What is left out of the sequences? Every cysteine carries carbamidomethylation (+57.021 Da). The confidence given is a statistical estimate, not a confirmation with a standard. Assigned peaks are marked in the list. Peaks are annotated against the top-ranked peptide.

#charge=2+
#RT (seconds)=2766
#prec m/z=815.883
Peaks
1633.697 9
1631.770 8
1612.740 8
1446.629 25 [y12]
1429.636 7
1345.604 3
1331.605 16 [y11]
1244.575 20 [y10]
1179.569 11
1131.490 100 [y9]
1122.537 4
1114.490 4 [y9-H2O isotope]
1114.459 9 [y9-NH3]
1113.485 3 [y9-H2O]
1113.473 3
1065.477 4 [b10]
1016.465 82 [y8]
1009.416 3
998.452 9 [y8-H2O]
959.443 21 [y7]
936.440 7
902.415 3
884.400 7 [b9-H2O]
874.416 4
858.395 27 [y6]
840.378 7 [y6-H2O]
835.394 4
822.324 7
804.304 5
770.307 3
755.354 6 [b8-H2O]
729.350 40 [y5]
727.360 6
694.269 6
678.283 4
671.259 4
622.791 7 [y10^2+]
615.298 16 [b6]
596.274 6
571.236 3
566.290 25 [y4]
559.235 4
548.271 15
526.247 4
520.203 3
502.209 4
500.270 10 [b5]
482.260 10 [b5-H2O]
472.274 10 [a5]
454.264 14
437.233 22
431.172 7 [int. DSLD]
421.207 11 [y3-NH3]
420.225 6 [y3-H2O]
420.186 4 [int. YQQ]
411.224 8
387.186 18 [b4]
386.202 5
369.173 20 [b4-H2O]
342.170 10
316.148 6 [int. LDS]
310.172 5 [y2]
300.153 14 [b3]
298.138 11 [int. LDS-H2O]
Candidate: ALDSLDGTEYQQYK (prob. 99%)
Modifications: none
Formula: C71H107N17O27
Matched intensity: 73%
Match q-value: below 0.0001
Protein match: Apolipoprotein A-I (LOC113077258, A0A6P6N8U2)
Measured neutral mass: 1629.751 Da
Residues the ladder does not order: A1-L2, Y13-K14

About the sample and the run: Protease: trypsin. These spectra were measured on timsTOF Pro.